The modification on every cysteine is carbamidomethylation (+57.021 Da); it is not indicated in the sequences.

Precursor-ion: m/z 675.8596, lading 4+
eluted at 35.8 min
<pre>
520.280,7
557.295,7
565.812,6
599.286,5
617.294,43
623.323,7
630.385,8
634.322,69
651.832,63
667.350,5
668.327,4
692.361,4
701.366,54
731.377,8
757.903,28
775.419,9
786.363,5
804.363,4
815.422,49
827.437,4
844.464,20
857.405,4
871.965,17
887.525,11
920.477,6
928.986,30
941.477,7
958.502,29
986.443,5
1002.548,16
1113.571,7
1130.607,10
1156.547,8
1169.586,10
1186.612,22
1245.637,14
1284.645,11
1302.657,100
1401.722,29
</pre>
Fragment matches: y6 = 630.385; y8 +EK = 887.525; y9 +D = 1002.548; y10 +Q = 1130.607; y10²⁺ = 565.812; y11 +D = 1245.637; y11²⁺ = 623.323; y12 +G = 1302.657; y12²⁺ = 651.832; y13 +V = 1401.722; y13²⁺ = 701.366; y14²⁺ +L = 757.903; y15²⁺ +D = 815.422; y16²⁺ +I = 871.965; y17²⁺ +N = 928.986; b4 = 520.280; b5 +N = 634.322; b6 +P = 731.377; b7 +L = 844.464; b8 +N = 958.502; b10 +ID = 1186.612; y10-NH3 = 1113.571; y10-NH3²⁺ = 557.295; y12-H2O = 1284.645; y13-H2O²⁺ = 692.361; y17-NH3²⁺ = 920.477; b5-NH3 = 617.294; b7-NH3 = 827.437; b8-NH3 = 941.477; b10-NH3 = 1169.586
Leading candidate: KYLDNPLNIDLVGDQDEKLAEGIK
Certainty: near certain, 99%
Mods: none
Formula: C119H194N30O41
Error: +2.8 ppm

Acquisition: Sample origin: Arabidopsis thaliana. The proteins had been digested by trypsin. Data acquired on Q Exactive.